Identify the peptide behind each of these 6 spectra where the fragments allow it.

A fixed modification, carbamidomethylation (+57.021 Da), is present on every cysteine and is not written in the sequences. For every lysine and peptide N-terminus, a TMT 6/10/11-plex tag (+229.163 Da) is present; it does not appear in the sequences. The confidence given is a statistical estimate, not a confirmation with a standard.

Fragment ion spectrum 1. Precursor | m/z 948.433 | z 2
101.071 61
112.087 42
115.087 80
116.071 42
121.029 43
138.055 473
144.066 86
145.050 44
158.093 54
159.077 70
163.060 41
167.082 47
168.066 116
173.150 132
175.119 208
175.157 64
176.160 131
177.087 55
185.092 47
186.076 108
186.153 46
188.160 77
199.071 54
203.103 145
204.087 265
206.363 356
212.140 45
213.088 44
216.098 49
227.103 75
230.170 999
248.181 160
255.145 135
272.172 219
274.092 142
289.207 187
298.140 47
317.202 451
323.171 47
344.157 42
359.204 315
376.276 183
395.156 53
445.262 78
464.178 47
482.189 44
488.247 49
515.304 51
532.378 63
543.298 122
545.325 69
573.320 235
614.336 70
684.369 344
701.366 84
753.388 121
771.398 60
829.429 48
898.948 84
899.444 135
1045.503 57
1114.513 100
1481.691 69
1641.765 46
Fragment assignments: 175.12 y1; 272.17 y2; 359.20 y3; 488.25 y4; 684.37 y6; 317.20 b1; 543.30 b3; 614.34 b4; 701.37 b5; 829.43 b6; 1045.50 b8; 158.09 y1-NH3; 255.15 y2-NH3; 753.39 y7-H3PO4; 1481.69 y14-H3PO4; 1114.51 b9-H3PO4; 289.21 a1; 515.30 a3; 899.44 p-H3PO4^2; 298.14 internal-PEA; 101.07 Q immonium; 112.09 R-NH3 immonium; 230.17 intact tag
Likeliest peptide: SPEASQTDS(ph)PVESPR (confident, 98%)

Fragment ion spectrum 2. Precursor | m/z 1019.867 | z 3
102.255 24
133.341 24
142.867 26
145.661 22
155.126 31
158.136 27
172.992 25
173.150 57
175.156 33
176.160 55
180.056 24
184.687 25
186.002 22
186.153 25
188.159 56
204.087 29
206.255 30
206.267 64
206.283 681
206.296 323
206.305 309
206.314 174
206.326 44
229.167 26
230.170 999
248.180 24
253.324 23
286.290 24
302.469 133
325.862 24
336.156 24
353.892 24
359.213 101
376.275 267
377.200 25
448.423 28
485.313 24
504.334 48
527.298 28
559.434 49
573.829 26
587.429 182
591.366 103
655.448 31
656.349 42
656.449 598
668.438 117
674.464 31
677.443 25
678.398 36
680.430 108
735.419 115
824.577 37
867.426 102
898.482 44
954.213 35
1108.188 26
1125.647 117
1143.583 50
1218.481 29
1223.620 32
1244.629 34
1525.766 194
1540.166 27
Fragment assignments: nothing assigned
Likeliest peptide: no peptide assigned

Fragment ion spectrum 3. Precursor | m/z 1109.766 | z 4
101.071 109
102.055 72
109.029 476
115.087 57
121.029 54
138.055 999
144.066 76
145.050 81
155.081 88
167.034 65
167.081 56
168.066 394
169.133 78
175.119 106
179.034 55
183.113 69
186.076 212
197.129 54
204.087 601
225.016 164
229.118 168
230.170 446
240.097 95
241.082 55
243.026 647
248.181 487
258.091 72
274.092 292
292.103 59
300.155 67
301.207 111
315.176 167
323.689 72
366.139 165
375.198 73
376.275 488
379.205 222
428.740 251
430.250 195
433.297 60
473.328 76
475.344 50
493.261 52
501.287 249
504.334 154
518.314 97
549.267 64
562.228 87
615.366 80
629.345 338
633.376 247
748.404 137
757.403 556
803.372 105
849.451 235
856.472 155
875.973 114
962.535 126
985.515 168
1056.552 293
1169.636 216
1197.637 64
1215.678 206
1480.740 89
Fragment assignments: nothing assigned
Likeliest peptide: none found

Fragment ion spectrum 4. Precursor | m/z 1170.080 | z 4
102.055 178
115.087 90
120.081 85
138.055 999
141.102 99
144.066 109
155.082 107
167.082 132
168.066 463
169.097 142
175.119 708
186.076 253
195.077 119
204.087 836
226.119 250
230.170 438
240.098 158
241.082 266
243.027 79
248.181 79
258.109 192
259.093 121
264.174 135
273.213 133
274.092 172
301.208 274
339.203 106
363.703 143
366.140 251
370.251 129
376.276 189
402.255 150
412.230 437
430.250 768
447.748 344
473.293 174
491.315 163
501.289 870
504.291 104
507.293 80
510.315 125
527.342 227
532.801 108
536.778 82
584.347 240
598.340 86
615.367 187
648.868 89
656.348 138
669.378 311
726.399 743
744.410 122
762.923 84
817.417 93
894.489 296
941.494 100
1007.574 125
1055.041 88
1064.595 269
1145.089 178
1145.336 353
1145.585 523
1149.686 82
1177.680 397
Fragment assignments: nothing assigned
Likeliest peptide: not identified

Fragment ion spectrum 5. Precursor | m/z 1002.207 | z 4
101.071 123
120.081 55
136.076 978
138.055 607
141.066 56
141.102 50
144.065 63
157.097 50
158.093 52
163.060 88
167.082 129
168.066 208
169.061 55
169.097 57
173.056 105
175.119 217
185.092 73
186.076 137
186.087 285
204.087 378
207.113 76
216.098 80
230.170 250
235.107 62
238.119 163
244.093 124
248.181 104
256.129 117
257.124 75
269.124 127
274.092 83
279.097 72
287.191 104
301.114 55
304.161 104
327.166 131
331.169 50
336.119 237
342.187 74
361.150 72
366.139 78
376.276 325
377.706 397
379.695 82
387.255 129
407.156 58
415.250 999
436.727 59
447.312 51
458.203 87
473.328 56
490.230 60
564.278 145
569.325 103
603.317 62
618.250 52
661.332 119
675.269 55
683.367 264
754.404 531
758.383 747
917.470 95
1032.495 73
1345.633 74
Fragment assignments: nothing assigned
Likeliest peptide: none found

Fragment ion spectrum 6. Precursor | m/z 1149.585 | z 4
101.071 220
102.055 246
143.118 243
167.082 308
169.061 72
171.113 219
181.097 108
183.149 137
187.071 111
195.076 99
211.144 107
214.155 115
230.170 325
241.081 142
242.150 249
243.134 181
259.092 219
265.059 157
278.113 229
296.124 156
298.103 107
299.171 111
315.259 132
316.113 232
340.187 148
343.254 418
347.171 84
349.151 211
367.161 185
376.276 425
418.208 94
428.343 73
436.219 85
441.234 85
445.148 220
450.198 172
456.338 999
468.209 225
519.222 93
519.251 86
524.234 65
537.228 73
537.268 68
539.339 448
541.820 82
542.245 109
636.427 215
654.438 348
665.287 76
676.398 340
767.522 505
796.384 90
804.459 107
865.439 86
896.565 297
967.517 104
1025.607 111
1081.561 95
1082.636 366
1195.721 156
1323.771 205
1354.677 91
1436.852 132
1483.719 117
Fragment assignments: nothing assigned
Likeliest peptide: no peptide assigned

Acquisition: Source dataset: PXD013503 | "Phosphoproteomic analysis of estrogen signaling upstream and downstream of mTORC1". Source organism: Homo sapiens. Instrument of acquisition: Q Exactive.